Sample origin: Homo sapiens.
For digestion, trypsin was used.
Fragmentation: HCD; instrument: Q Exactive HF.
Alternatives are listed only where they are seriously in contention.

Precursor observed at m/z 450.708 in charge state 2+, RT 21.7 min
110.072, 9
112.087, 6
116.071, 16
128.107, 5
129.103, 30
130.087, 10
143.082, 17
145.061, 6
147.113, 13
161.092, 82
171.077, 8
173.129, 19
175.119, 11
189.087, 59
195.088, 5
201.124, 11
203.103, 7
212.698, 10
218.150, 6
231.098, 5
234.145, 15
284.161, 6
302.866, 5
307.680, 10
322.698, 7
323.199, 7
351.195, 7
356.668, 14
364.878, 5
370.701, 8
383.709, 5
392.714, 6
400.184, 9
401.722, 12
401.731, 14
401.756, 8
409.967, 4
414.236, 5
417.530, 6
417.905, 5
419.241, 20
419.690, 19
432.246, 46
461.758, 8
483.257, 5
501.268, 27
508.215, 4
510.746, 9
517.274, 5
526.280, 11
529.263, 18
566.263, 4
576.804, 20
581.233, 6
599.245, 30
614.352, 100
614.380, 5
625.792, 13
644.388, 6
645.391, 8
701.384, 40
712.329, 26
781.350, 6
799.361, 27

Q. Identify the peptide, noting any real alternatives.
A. TSLS(+79.97)PTSK (99%)

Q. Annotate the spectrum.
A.
129.103: y1-H2O
130.087: y1-NH3
147.113: y1
161.092: a2
171.077: b2-H2O
173.129: int SL-CO
189.087: b2
201.124: int SL
234.145: y2
284.161: b3-H2O
307.680: y6-H3PO4++
351.195: y7-H3PO4++
356.668: y6++
400.184: y7++
401.722: parent-H3PO4++
414.236: y4-H2O
432.246: y4
501.268: y5-H3PO4
581.233: y5-H2O
599.245: y5
614.352: y6-H3PO4
701.384: y7-H3PO4
712.329: y6
781.350: y7-H2O
799.361: y7

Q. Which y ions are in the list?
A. y1, y2, y4, y5, y6 and y7.